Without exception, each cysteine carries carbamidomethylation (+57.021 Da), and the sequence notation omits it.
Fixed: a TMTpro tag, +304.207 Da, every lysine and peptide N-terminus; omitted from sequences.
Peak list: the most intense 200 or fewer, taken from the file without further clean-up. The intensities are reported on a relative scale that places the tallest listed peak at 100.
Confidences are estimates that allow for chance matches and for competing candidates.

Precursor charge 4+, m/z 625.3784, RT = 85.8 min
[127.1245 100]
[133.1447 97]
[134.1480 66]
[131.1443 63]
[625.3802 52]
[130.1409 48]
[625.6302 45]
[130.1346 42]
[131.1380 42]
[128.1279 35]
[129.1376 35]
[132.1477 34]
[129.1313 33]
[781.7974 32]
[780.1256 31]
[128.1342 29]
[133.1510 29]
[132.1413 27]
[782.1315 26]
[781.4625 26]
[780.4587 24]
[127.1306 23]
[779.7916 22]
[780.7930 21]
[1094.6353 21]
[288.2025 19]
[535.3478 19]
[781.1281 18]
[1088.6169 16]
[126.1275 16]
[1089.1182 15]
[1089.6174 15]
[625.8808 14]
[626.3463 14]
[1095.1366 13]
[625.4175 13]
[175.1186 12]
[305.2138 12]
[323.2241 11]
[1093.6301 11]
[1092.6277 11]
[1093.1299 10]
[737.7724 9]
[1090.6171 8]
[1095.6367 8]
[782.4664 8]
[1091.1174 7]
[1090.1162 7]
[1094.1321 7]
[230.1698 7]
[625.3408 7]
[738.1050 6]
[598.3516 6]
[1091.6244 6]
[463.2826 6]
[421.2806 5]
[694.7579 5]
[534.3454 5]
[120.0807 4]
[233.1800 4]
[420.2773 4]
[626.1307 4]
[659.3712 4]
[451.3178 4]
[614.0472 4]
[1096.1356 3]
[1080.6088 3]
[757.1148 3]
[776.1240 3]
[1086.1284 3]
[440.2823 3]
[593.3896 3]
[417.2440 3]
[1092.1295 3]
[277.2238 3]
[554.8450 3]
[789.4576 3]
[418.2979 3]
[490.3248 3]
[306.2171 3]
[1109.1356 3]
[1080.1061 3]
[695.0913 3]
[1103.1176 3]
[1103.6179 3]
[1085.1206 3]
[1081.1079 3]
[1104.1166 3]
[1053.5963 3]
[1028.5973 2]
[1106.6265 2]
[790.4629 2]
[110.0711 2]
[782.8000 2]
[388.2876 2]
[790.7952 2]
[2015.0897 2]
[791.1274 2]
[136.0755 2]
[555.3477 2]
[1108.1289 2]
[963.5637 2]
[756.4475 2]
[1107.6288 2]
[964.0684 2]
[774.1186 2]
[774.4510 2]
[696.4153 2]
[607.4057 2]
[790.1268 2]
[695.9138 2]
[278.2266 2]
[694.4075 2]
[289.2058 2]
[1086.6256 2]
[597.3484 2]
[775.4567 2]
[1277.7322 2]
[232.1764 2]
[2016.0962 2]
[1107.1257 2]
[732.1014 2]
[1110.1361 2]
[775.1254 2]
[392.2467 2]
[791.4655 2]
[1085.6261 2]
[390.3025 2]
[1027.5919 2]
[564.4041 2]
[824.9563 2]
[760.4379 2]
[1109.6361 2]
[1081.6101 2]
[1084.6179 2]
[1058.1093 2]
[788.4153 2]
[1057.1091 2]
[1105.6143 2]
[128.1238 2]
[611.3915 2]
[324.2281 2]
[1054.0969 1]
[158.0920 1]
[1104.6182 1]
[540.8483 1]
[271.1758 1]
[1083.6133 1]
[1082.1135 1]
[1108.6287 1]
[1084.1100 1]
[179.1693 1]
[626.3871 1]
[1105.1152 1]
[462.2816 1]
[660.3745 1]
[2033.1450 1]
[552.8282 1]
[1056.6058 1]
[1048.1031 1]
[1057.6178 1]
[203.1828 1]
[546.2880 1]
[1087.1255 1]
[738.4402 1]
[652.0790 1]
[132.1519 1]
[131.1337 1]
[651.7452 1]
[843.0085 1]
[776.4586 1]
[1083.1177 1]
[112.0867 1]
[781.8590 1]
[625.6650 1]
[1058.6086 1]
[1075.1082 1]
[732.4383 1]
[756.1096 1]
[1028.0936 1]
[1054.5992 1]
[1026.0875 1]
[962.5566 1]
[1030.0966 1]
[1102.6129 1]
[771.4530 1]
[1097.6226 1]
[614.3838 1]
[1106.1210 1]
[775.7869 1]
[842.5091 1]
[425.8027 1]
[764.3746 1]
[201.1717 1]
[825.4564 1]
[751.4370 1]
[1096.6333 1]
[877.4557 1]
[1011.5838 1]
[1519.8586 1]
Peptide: LKEEIGKELEELR
Conf.: firm, 99%
Molecular formula: C93[13C]21H195N21[15N]6O33 | Calculated mass: 2497.4937 Da | Mass error: -3.7 ppm | Backbone bonds with an ion: 11 of 12 | Source protein: Apolipoprotein A-IV (APOA4, P06727) | Location: 98-110 | Precursor neutral mass: 2497.484 Da
Assignments:
immonium R-NH3	112.0867
reporter	126.1275
reporter	127.1245
reporter	127.1306
reporter	128.1238
reporter	128.1279
reporter	128.1342
reporter	129.1313
reporter	129.1376
reporter	130.1346
reporter	130.1409
reporter	131.1337
reporter	131.1380
reporter	131.1443
reporter	132.1413
reporter	132.1477
reporter	132.1519
reporter	133.1447
reporter	133.1510
reporter	134.1480
y1-NH3	158.0920
y1	175.1186
y2-NH3	271.1758
y2	288.2025
y2 iso1	289.2058
tag ion	305.2138
tag ion iso1	306.2171
a1	390.3025
y3	417.2440
b1	418.2979
b2++	425.8027
b3++	490.3248
y4	546.2880
b4++	554.8450
b4++ iso1	555.3477
b5++	611.3915
b8+++	614.0472
b8+++ iso1	614.3838
precursor++++	625.3802
precursor++++ iso1	625.6302
precursor++++ iso2	625.8808
precursor++++ iso3	626.1307
b9+++	651.7452
b9+++ iso1	652.0790
y5	659.3712
y5 iso1	660.3745
y12+++	694.4075
b10+++	694.7579
b10+++ iso1	695.0913
y9++	695.9138
y9++ iso1	696.4153
b11+++	737.7724
b11+++ iso1	738.1050
b11+++ iso2	738.4402
y10-H2O++	751.4370
y10++	760.4379
y6	788.4153
y11++	824.9563
y11++ iso1	825.4564
y8	1277.7322
y10	1519.8586

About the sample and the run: Derived from Homo sapiens. Peptides were generated by digestion with trypsin. The instrument was Orbitrap Exploris 480, and the fragmentation method was HCD.